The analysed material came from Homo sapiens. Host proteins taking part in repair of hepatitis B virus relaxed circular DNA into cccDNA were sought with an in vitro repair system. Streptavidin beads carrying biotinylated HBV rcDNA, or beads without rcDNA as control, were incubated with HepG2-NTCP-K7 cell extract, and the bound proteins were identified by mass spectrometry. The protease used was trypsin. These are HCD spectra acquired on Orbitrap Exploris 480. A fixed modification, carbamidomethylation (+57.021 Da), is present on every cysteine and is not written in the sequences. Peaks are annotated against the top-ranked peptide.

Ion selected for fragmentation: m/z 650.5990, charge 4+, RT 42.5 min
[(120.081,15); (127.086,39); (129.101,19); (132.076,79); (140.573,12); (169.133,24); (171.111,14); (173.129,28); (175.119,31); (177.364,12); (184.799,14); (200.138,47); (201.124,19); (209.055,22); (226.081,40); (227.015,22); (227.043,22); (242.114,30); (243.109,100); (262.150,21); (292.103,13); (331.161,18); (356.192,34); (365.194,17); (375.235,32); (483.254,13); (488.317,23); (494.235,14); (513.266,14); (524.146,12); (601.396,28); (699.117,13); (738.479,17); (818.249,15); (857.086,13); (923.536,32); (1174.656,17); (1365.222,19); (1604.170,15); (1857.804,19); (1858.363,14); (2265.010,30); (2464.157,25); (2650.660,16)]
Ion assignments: {"175.119": "y(1) +R", "262.150": "y(2) +S", "375.235": "y(3) +L", "488.317": "y(4) +I", "601.396": "y(5) +L", "923.536": "y(8) +GQH", "1174.656": "y(10) +NH", "243.109": "b(2) +NQ", "356.192": "b(3) +L", "226.081": "b(2)-NH3", "242.114": "internal GPS", "331.161": "internal STAA", "483.254": "internal PSGLQ"}
Assignment: NQLSTAASLGPSGLQNHGQHLILSR
Confidence: 90%
Error: +1.6 ppm
Cleavages seen: 9 of 24
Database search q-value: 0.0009
Neutral mass: 2598.367 Da
Residues the ladder does not order: N1-Q2, S4-Q15, N16-H17, G18-H20